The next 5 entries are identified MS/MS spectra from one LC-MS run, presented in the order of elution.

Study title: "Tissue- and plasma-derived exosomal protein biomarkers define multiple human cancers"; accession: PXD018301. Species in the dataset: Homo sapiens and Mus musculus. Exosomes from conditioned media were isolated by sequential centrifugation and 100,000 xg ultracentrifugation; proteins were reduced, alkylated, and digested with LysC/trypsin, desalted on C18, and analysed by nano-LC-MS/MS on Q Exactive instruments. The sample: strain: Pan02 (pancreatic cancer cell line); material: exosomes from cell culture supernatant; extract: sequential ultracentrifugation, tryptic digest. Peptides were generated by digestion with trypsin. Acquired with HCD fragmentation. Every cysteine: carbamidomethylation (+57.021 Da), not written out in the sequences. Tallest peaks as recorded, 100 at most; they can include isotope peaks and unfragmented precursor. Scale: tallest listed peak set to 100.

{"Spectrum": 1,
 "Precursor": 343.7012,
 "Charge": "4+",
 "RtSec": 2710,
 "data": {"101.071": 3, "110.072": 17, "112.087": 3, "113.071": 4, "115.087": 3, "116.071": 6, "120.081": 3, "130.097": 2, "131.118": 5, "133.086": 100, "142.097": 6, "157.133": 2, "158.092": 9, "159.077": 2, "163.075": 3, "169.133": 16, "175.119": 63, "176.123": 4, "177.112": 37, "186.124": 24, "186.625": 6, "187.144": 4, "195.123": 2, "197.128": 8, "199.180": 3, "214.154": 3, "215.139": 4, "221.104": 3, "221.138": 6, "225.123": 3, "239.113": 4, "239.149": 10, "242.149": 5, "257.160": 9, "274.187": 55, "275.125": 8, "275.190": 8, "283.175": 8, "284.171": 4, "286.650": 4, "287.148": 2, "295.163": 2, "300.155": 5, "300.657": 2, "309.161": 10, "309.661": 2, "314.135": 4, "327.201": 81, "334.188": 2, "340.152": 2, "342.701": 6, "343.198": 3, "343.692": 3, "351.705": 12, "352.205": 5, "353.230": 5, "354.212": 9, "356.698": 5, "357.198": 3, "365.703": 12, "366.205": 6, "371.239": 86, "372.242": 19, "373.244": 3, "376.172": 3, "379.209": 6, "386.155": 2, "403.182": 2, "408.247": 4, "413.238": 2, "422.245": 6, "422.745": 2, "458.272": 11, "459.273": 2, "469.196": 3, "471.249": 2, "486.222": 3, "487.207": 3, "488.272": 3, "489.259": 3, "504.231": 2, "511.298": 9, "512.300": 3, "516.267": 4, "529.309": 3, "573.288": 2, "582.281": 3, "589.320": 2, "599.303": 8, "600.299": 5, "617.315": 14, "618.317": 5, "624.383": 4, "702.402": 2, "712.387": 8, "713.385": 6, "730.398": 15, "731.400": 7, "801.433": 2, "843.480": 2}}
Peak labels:
  371.239 y3
  175.119 y1
  274.187 y2
  186.124 y3++
  372.242 y3 isotope
  110.072 imm H
  169.133 PV-CO internal
  730.398 b6
  617.315 b5
  365.703 b6++
  458.272 y4
  309.161 b5++
  354.212 y3-NH3
  257.160 y2-NH3
  158.092 y1-NH3
  511.298 y5-H2O
  712.387 b6-H2O
  275.190 y2 isotope
  599.303 b5-H2O
  275.125 HH internal
  197.128 PV internal
  731.400 b6 isotope
  422.245 b7++
  366.205 b6++ isotope
  186.625 y3++ isotope
  379.209 b3
  713.385 b6-H2O isotope
  356.698 b6-H2O++
  353.230 y3-H2O
  618.317 b5 isotope
  300.155 b5-H2O++
  242.149 b2
  624.383 y6-H2O
  176.123 y1 isotope
  239.113 HT internal
  187.144 TL-CO internal
  215.139 TL internal
  516.267 b4
  225.123 b2-NH3
  489.259 HHTL internal
  101.071 imm Q
  112.087 imm R-NH3
  376.172 HHT internal
  214.154 a2
  357.198 b6-H2O++ isotope
  512.300 y5-H2O isotope
  373.244 y3 2nd isotope
  529.309 y5
  488.272 a4
  221.104 HT-H2O internal
  459.273 y4 isotope
  504.231 QHHT internal
  422.745 b7++ isotope
  702.402 a6
  309.661 b5++ isotope
  300.657 b5-H2O++ isotope
  843.480 b7
  403.182 QHH internal
  589.320 a5
  159.077 AS internal
  413.238 b7-H2O++
Ranked matches: {"IQHHTLLASPVR": "firm"}
Molecular formula: C61H102N20O16
Precursor error: -1.9 ppm
Observed mass: 1370.776 Da
Residues the ladder does not order: I1-Q2

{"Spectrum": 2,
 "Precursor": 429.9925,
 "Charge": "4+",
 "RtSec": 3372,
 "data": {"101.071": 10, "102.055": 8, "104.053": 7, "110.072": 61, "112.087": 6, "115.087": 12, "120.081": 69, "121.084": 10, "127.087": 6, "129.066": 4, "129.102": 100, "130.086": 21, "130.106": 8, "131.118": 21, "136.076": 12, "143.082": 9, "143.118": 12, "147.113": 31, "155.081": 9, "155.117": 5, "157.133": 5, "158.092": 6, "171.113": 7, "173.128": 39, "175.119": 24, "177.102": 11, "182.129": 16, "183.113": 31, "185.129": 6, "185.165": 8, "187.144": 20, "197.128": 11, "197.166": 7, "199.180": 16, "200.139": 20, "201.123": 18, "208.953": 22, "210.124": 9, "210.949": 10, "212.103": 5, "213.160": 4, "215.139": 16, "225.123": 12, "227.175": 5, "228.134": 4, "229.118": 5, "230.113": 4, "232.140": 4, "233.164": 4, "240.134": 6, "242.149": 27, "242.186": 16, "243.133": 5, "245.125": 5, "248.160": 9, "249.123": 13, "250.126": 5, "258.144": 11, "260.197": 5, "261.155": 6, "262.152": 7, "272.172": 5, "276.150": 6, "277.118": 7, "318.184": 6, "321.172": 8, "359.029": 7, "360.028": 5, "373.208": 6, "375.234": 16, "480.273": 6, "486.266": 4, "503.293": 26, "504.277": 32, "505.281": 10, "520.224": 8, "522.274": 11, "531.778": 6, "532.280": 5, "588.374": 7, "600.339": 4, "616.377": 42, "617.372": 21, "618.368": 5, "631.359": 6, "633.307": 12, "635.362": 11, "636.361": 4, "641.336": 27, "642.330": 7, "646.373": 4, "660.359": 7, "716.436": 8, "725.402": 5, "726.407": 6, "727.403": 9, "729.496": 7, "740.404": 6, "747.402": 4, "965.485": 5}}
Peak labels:
  110.072 imm H
  504.277 y4
  641.336 y5
  175.119 y1
  375.234 y3
  199.180 a2
  635.362 b5
  505.281 y4 isotope
  102.055 imm E
  321.172 y5++
  262.152 y2
  318.184 b5++
  158.092 y1-NH3
  112.087 imm R-NH3
  740.404 y6
  480.273 b9-H2O++
  227.175 b2
  245.125 y2-NH3
  636.361 b5 isotope
  486.266 y4-H2O
Ranked matches: {"ILRHDIGATVHELSR": "firm"}
Molecular formula: C74H125N25O22
Precursor error: -1.3 ppm
Observed mass: 1715.941 Da
Residues the ladder does not order: R3-D5, I6-T9

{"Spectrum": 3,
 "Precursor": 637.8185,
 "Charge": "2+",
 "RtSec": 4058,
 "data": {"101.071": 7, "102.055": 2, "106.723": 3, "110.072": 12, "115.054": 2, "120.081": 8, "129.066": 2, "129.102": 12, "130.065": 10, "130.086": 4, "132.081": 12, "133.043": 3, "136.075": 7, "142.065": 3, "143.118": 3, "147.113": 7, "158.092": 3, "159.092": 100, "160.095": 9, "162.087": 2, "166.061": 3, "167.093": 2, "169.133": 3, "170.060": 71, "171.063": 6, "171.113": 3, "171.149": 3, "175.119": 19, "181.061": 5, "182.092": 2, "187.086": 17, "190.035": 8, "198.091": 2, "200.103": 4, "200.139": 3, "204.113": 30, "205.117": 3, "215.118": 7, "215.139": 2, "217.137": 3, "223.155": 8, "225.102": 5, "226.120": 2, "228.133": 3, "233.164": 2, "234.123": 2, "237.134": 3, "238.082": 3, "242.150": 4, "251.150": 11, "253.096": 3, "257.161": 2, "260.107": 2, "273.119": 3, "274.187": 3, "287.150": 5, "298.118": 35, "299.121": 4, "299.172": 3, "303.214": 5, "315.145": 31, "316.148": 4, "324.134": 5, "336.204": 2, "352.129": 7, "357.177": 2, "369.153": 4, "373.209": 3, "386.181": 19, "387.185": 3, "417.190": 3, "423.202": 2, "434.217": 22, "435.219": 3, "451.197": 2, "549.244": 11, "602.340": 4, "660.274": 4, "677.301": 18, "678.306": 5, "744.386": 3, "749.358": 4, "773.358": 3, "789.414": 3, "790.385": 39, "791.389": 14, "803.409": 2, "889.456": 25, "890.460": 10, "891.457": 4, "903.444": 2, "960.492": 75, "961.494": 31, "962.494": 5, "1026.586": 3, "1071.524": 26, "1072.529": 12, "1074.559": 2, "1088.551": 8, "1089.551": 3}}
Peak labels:
  159.092 imm W
  960.492 y8
  790.385 y6
  298.118 b2-NH3
  315.145 b2
  961.494 y8 isotope
  1071.524 y9-NH3
  889.456 y7
  434.217 y3
  386.181 b3
  175.119 y1
  677.301 y5
  791.389 y6 isotope
  1072.529 y9-NH3 isotope
  549.244 y4
  890.460 y7 isotope
  160.095 imm W isotope
  1088.551 y9
  101.071 imm Q
  287.150 a2
  962.494 y8 2nd isotope
  678.306 y5 isotope
  299.121 b2-NH3 isotope
  369.153 b3-NH3
  316.148 b2 isotope
  242.150 LQ internal
  660.274 y5-NH3
  200.103 QA internal
  891.457 y7 2nd isotope
  435.219 y3 isotope
  1089.551 y9 isotope
  158.092 y1-NH3
  171.113 AV internal
  299.172 QAV internal
  143.118 AV-CO internal
  133.043 imm C(cam)
  773.358 y6-NH3
  274.187 y2
  387.185 b3 isotope
  417.190 y3-NH3
  260.107 CV internal
  257.161 y2-NH3
  357.177 LQD internal
Ranked matches: {"WQAVLQDCVR": "firm"}
Molecular formula: C55H87N17O16S
Precursor error: -1.0 ppm
Observed mass: 1273.622 Da
Residues the ladder does not order: none

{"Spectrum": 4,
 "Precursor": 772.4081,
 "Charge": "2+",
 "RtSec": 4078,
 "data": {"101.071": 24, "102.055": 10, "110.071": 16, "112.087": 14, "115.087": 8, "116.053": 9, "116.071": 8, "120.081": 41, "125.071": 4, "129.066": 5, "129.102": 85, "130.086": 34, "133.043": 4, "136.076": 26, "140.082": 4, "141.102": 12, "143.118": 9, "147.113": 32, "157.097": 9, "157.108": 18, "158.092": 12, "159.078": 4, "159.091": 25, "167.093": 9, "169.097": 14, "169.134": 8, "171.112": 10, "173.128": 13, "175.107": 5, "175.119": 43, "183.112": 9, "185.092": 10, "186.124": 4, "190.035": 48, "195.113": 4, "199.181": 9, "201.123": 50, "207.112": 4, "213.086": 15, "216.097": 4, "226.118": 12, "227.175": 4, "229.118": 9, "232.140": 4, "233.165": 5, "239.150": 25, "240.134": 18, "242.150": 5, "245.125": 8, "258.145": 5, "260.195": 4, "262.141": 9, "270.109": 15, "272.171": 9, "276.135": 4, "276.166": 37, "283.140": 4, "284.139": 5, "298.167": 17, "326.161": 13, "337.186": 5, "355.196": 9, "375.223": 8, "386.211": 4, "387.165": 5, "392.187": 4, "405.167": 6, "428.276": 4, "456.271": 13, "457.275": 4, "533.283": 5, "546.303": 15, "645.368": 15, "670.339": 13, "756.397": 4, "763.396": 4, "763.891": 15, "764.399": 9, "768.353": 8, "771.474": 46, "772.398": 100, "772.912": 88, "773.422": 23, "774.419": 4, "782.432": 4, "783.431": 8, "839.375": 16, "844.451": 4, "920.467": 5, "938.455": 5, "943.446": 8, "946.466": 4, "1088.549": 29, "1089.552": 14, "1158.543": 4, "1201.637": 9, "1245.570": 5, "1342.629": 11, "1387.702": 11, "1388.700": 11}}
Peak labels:
  175.119 y1
  120.081 imm F
  1088.549 y11
  159.091 imm W
  101.071 imm Q
  157.108 y1-H2O
  763.891 parent-NH3++
  1089.552 y11 isotope
  112.087 imm R-NH3
  326.161 b2-NH3
  456.271 b3
  158.092 y1-NH3
  226.118 PAG internal
  1388.700 y13 isotope
  1387.702 y13
  1201.637 y12
  764.399 parent-NH3++ isotope
  245.125 y2-NH3
  920.467 y9
  782.432 b7
  428.276 a3
  392.187 y3-NH3
  216.097 GTG internal
  763.396 parent-H2O++
  457.275 b3 isotope
  283.140 GPQ internal
Ranked matches: {"RWLPAGTGPQAFSR": "good"}
Molecular formula: C70H106N22O18
Precursor error: -2.5 ppm
Observed mass: 1542.802 Da
Residues the ladder does not order: P4-A5, G6-T7, G8-S13

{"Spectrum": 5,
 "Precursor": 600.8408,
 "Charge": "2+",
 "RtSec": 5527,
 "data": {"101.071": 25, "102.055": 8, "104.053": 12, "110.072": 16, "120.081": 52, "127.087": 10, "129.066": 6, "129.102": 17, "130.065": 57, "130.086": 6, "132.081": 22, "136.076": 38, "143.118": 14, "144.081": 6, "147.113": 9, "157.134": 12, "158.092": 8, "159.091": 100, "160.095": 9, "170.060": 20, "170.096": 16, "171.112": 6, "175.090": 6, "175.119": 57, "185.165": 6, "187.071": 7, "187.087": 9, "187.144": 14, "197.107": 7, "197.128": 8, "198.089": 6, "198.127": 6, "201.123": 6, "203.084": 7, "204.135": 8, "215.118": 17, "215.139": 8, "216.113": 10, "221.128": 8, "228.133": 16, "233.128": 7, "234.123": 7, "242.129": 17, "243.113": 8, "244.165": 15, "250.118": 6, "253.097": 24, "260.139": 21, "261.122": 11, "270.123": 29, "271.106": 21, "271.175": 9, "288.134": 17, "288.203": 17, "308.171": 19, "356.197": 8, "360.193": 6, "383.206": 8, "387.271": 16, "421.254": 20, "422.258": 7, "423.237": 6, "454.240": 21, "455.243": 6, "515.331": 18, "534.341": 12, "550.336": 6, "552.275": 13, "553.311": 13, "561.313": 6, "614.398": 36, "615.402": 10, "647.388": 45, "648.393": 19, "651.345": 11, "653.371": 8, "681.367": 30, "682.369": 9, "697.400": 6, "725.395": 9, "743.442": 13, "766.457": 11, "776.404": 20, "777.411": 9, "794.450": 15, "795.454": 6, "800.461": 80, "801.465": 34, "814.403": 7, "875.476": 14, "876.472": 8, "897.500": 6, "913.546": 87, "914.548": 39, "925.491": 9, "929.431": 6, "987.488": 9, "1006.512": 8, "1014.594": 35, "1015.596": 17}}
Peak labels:
  159.091 imm W
  913.546 y8
  800.461 y7
  175.119 y1
  914.548 y8 isotope
  614.398 y5
  1014.594 y9
  801.465 y7 isotope
  270.123 b2-H2O
  101.071 imm Q
  260.139 a2
  515.331 y4
  288.203 y2
  288.134 b2
  1015.596 y9 isotope
  387.271 y3
  743.442 y6
  615.402 y5 isotope
  271.175 y2-NH3
  160.095 imm W isotope
  158.092 y1-NH3
  383.206 b3-H2O
  102.055 imm E
  814.403 b7
Ranked matches: {"WTLGEVQVLR": "firm"}
Molecular formula: C55H89N15O15
Precursor error: +0.7 ppm
Observed mass: 1199.667 Da
Residues the ladder does not order: none